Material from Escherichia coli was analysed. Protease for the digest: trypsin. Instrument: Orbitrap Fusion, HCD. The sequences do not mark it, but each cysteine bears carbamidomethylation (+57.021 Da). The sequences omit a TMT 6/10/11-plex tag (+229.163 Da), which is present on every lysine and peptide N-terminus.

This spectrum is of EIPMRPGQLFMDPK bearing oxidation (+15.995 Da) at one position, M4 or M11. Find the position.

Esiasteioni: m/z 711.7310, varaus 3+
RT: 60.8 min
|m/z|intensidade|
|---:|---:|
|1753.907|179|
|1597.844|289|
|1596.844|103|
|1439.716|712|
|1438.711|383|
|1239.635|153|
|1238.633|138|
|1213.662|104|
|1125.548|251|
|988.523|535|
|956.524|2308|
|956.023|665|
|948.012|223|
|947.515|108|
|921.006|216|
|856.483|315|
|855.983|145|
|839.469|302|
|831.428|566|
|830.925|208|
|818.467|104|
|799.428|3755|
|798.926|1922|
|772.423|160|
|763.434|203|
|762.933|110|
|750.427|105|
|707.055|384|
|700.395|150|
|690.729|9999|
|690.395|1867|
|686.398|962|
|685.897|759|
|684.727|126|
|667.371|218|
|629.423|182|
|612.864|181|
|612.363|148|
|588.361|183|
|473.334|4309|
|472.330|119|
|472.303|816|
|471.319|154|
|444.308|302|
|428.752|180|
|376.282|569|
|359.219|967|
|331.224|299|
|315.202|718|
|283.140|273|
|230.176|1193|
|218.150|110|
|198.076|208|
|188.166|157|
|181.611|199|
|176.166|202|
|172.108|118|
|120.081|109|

site: M11 | peptide: EIPMRPGQLFM(+15.99)DPK. Ion evidence (b5²⁺ at 428.752 and b5 at 856.483) fits M11, not M4.

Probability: 98%
Ions assigned: [(473.33, "y2"), (690.40, "parent-CH4SO³⁺"), (359.22, "b1"), (472.30, "b2"), (376.28, "y1"), (831.43, "y12²⁺"), (856.48, "b5"), (444.31, "a2"), (839.47, "b5-NH3"), (331.22, "a1"), (283.14, "int. PGQ"), (830.93, "b12²⁺"), (588.36, "y3"), (428.75, "b5²⁺"), (700.40, "b4"), (120.08, "imm F"), (818.47, "y5-CH4SO"), (1596.84, "b12-CH4SO")]